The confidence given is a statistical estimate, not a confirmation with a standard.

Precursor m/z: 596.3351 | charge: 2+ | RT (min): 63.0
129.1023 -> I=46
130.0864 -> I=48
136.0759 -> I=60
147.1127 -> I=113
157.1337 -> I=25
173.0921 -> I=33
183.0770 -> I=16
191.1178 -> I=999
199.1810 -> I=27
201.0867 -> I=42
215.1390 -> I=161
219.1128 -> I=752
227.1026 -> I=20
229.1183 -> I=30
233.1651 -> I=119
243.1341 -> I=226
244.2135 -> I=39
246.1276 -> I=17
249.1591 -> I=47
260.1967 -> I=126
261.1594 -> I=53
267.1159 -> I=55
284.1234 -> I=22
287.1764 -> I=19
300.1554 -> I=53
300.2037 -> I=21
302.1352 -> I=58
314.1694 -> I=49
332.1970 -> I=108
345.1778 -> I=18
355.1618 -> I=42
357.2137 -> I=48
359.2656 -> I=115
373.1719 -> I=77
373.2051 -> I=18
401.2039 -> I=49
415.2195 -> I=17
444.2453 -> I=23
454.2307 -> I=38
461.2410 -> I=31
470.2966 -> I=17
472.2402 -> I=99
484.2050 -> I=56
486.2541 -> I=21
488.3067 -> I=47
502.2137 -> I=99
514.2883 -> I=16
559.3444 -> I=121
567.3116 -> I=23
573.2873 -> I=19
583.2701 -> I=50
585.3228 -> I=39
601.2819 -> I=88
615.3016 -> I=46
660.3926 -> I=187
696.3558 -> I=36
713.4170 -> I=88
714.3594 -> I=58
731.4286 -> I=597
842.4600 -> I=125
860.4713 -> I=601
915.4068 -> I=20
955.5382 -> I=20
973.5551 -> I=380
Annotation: 147.11 y1+ +K; 260.20 y2+ +I; 359.27 y3+ +V; 488.31 y4+ +E; 559.34 y5+ +A; 660.39 y6+ +T; 731.43 y7+ +A; 860.47 y8+ +E; 973.56 y9+ +L; 219.11 b2+ +AF; 332.20 b3+ +L; 461.24 b4+ +E; 129.10 y1-H2O+; 130.09 y1-NH3+; 470.30 y4-H2O+; 713.42 y7-H2O+; 357.21 y7-H2O++; 842.46 y8-H2O+; 955.54 y9-H2O+; 191.12 a2+; 173.09 int(AT); 183.08 int(EA-H2O); 201.09 int(EA); 215.14 int(LE-CO); 229.12 int(EV); 233.17 int(FL-CO); 243.13 int(LE); 261.16 int(FL); 284.12 int(EAT-H2O); 300.16 int(AEV); 302.14 int(EAT); 314.17 int(LEA); 373.17 int(EATA); 401.20 int(TAEV); 415.22 int(LEAT)
Candidates:
- AFLEATAEVIK 99%
Modifications: none; Chemical formula: C55H90N12O17; Precursor error: +0.8 ppm; Intensity explained: 83%; Bonds covered: 9 of 10; Protein match: Pyruvate, phosphate dikinase (PPDK, P37213); Location: 690-700; Species: Entamoeba histolytica; Measured neutral mass: 1190.656 Da

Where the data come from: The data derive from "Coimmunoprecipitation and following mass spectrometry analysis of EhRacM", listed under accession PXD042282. Organism: Entamoeba histolytica HM-1:IMSS. Recorded for this sample: strain: HM-1:IMSS; material: trophozoites; genotype: empty vector (pEhEx-HA mock); treatment: DSP crosslinking; medium: BIS medium; extract: anti-HA co-immunoprecipitation eluate. Proteolysis: trypsin. MS used: Orbitrap Fusion Lumos.